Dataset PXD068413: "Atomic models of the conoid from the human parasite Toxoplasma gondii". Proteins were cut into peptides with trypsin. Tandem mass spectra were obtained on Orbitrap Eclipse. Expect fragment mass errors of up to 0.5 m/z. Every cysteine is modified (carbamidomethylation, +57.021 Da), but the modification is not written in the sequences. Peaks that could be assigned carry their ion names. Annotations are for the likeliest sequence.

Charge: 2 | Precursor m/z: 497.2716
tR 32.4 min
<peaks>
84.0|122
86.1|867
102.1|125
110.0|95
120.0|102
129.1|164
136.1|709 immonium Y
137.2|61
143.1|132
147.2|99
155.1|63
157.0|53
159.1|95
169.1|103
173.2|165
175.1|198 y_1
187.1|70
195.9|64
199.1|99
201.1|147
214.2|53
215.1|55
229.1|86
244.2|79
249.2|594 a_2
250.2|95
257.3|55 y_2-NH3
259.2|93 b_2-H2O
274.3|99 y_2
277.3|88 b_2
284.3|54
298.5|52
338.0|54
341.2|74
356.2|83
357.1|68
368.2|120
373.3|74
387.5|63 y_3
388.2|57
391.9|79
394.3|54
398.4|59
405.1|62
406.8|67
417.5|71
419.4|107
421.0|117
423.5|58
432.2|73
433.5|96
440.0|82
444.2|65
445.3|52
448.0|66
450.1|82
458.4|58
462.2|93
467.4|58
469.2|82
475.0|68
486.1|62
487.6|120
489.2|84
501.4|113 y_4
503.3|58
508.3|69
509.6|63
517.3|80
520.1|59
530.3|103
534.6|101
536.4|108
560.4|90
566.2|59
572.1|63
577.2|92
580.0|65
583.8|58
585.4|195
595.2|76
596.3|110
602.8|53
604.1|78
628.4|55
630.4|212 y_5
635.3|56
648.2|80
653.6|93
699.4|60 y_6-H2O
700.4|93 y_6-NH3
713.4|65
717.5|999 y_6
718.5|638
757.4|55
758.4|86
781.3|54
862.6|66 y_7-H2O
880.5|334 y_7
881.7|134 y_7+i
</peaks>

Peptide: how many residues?
The peptide is 8 residues long.

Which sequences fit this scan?
1) LYSENLVR, 0.99